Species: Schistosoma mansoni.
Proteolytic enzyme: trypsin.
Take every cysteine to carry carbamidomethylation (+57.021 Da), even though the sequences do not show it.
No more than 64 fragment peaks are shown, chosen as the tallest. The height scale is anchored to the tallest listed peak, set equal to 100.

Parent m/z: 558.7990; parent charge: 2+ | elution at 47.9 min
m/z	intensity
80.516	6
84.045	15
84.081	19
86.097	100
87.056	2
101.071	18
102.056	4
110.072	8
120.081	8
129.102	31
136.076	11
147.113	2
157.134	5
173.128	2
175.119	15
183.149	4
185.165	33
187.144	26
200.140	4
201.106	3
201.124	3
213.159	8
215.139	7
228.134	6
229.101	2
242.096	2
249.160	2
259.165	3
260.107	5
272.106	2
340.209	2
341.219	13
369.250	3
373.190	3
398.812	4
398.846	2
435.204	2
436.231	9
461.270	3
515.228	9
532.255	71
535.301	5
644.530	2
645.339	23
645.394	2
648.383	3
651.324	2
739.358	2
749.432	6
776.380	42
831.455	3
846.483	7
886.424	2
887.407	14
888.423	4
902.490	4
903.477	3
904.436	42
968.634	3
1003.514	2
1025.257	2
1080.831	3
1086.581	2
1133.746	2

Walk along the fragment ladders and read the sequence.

The precursor's neutral mass is 1115.583 Da, given m/z 558.7990 and charge 2+.

The y series is read from the C-terminus and starts from water plus a proton (19.018):
y1 175.119: +156.101 = R
y3 435.204: +260.085 = a gap consistent with E + M
y4 532.255: +97.051 = P
y5 645.339: +113.084 = L/I
y6 776.380: +131.041 = M
y7 904.436: +128.056 = Q
y8 1003.514: +99.078 = V
Delta (MH+ - last y): 113.08 = L/I

b-ion ladder, read starting at the N-terminus, from a single proton (1.007):
b2 213.159: +212.152 = a gap consistent with L/I + V
b3 341.219: +128.060 = Q

From these steps alone: LVQMLP(260.085 Da)R. Any L could be I.

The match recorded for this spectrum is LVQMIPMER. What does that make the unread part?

260.085: ME, 260.083 by calculation
The peptide's calculated mass is 1115.583 Da.

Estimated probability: 99%
Fragment matches:
mz,ion
84.045,immonium E-H2O
86.097,immonium L/I
101.071,immonium Q
102.056,immonium E
175.119,y1
185.165,a2
200.140,int. VQ-CO
201.106,int. PM-CO
213.159,b2
228.134,int. VQ
229.101,int. PM
260.107,int. QM
341.219,b3
373.190,int. QMI
435.204,y3
515.228,y4-NH3
532.255,y4
645.339,y5
776.380,y6
886.424,y7-H2O
887.407,y7-NH3
904.436,y7
1003.514,y8